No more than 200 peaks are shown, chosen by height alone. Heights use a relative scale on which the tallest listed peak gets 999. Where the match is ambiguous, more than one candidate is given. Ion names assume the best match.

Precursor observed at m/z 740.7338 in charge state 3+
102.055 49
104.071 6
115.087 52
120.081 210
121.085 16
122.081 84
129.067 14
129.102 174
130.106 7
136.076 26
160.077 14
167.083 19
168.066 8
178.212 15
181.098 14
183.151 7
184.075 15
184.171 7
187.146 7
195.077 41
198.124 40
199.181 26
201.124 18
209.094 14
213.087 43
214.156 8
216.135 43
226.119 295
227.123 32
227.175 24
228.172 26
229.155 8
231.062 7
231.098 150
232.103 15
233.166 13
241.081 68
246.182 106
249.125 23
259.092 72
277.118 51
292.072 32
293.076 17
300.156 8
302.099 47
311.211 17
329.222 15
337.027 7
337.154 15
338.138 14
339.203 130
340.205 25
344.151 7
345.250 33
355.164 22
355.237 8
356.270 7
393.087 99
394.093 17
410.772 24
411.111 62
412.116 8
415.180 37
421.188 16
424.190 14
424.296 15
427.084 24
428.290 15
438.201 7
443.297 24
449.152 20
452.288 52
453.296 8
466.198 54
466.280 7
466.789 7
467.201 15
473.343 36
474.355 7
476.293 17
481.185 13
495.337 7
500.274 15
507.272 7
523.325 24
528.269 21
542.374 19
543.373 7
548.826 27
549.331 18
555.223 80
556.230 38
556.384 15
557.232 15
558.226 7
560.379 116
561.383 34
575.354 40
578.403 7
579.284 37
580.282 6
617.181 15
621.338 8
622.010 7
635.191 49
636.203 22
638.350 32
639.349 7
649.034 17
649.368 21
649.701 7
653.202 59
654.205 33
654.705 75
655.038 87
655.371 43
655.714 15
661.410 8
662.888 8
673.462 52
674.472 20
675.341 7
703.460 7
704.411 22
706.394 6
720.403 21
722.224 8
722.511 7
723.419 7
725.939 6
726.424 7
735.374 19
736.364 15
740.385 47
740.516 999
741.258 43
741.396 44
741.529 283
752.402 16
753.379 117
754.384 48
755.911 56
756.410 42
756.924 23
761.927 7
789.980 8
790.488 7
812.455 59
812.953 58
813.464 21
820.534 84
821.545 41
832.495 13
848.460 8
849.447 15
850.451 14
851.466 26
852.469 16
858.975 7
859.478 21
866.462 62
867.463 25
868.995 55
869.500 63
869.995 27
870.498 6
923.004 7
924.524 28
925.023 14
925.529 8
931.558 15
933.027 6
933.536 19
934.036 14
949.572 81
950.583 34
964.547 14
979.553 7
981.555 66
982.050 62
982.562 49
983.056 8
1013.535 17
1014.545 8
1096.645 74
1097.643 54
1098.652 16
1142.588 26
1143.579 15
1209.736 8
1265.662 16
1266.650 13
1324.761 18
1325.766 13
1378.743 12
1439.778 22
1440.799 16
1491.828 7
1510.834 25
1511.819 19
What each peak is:
  246.182 y2
  345.250 y3
  473.343 y4
  560.379 y5
  673.462 y6
  820.534 y7
  410.772 y7^2+
  949.572 y8
  1096.645 y9
  548.826 y9^2+
  1209.736 y10
  1324.761 y11
  662.888 y11^2+
  1439.778 y12
  720.403 y12^2+
  1510.834 y13
  755.911 y13^2+
  812.455 y14^2+
  868.995 y15^2+
  933.027 y16^2+
  981.555 y17^2+
  654.705 y17^3+
  259.092 b2
  228.172 y2-18
  229.155 y2-17
  542.374 y5-18
  931.558 y8-18
  466.280 y8-18^2+
  924.524 y16-17^2+
  241.081 b2-18
  338.138 b3-18
  466.198 b4-18
  579.284 b5-18
  102.055 a1
  231.098 a2
  300.156 internal-LAD
  302.099 internal-ADD
  311.211 internal-LSK-18
  329.222 internal-LSK
  339.203 internal-PQL
  355.164 internal-EPQ
  355.237 internal-QLL
  415.180 internal-LADD
  424.190 internal-FEF
  428.290 internal-LSKV
  443.297 internal-SKVK
  452.288 internal-PQLL
  523.325 internal-PQLLA
  638.350 internal-PQLLAD
  120.081 immonium F
  121.085 immonium F isotope
  232.103 a2 isotope
  340.205 internal-PQL isotope
  467.201 b4-18 isotope
  543.373 y5-18 isotope
  549.331 y9^2+ isotope
  561.383 y5 isotope
  580.282 b5-18 isotope
  639.349 internal-PQLLAD isotope
  655.038 y17^3+ isotope
  655.371 y17^3+ 2nd isotope
  674.472 y6 isotope
  756.410 y13^2+ isotope
  812.953 y14^2+ isotope
  821.545 y7 isotope
  869.500 y15^2+ isotope
  869.995 y15^2+ 2nd isotope
  870.498 y15^2+ 3rd isotope
  925.023 y16-17^2+ isotope
  925.529 y16-17^2+ 2nd isotope
  950.583 y8 isotope
  982.050 y17^2+ isotope
  1097.643 y9 isotope
  1098.652 y9 2nd isotope
  1325.766 y11 isotope
Match: EEPQLLADDIFEFLSKVKV
Chance of being right: 99%
Mods: none; Explained intensity: 41%; Taxon: Diaphorina citri; Measured neutral mass: 2219.180 Da; Residues the ladder does not order: K18-V19

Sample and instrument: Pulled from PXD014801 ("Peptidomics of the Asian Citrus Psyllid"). Source organism: Diaphorina citri. Measurement was carried out with no protease digestion. Instrument of acquisition: Orbitrap Fusion Lumos.